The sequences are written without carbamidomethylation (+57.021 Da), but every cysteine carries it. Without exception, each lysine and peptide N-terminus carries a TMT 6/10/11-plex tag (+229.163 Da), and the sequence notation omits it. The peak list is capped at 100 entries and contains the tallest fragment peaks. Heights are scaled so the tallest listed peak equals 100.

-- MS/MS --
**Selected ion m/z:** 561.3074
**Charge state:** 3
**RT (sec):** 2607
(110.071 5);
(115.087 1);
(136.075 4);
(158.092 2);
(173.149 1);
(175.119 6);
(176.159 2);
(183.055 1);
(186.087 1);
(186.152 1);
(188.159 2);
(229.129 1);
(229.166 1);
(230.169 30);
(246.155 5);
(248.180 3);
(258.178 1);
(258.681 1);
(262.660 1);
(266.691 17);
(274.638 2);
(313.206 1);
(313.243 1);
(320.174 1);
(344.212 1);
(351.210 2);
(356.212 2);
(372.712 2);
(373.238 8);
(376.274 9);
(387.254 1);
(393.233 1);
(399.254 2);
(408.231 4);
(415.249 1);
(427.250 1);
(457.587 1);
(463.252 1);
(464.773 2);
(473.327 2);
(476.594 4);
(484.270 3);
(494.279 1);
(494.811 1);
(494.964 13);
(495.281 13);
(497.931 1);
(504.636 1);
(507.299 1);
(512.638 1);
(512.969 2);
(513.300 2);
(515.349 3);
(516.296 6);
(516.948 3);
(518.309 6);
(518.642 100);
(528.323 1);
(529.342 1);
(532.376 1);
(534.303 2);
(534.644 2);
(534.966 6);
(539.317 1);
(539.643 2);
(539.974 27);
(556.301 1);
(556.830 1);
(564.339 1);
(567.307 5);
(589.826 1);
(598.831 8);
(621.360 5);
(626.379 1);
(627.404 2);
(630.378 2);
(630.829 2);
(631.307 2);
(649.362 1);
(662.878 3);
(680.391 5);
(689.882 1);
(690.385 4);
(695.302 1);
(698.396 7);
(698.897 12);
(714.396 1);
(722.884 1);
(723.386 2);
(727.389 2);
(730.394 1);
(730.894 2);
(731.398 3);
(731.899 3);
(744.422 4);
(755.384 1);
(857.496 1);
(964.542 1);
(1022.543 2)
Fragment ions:
376.274,y1 +K
532.376,y2 +R
266.691,y2++
695.302,b4
515.349,y2-NH3
258.178,y2-NH3++
630.378,y3-NH3
744.422,y4-NH3
372.712,y4-NH3++
857.496,y5-NH3
427.250,b2-CH4SO
484.270,b3-CH4SO
631.307,b4-CH4SO
463.252,a2
539.974,precursor-CH4SO+++
230.169,tag ion
Proposed peptide: M[+15.9949]NGM[+15.9949]LLNDRK, fairly high
Calculated mass: 1680.9057 Da | Intensity explained: 25% | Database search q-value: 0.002 | Observed mass: 1680.900 Da | Residues whose order the peaks leave open: M1-M4, L5-D8

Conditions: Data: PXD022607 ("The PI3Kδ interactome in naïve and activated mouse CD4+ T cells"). The biological material was derived from Mus musculus. Sample details: material: CD4+ T cell blasts; extract: streptavidin affinity purification; mixed: p110δ-AviTag vs control pull-down, unstimulated vs TCR-stimulated. Cleavage enzyme: trypsin. Fragmentation by HCD; spectra measured on Q Exactive Plus.